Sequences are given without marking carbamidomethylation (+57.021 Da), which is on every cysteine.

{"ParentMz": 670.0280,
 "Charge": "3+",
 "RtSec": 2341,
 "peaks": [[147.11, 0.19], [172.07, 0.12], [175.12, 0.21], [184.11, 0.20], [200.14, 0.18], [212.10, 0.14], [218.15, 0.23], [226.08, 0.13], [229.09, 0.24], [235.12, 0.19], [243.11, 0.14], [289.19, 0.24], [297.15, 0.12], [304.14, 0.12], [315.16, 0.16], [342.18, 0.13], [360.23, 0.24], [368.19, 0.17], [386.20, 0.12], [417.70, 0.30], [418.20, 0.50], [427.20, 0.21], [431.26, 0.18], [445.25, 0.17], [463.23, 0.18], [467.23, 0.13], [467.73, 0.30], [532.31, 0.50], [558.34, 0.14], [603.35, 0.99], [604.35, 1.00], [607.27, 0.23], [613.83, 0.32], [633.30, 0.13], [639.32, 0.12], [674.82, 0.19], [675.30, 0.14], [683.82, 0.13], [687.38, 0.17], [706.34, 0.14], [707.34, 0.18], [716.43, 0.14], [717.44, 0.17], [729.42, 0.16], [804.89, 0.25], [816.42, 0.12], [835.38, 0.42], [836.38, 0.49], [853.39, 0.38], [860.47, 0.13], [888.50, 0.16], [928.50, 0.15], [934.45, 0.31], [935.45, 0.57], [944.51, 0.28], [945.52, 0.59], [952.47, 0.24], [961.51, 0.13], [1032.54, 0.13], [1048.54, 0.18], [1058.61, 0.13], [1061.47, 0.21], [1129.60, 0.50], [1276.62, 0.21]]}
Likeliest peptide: QNFPHVEVIGGNIATAAAAK
Certainty: confident, 99%
Mods: none | Error: +4.2 ppm | Explained intensity: 34% | Bonds covered: 10 of 19 | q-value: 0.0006 | Observed mass: 2007.062 Da | Residues the ladder does not order: Q1-N2, F3-I9, G10-N12
Peak labels:
603.35  y7
532.31  y6
835.38  b7-NH3
934.45  b8-NH3
417.70  b7-H2O^2
944.51  y11
229.09  GGN internal
360.23  y4
289.19  y3
218.15  y2
607.27  b5-NH3
147.11  y1
431.26  y5
463.23  PHVE internal
200.14  y2-H2O
243.11  b2
716.43  y8
467.23  b8-H2O^2
342.18  IGGN internal
226.08  b2-NH3

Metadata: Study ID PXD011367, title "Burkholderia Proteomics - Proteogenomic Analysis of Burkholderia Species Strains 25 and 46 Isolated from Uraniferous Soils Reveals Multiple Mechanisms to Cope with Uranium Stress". Taxon: Burkholderia sp. H5.7(2011). Conditions of this sample: strain: SRS-46; genome: SAMN08567954; material: cells; treatment: untreated (no uranium); dose: 0 µM uranium; time: 1 day; medium: 4 M medium with 0.04% yeast extract. enzyme=trypsin. Run on Q Exactive.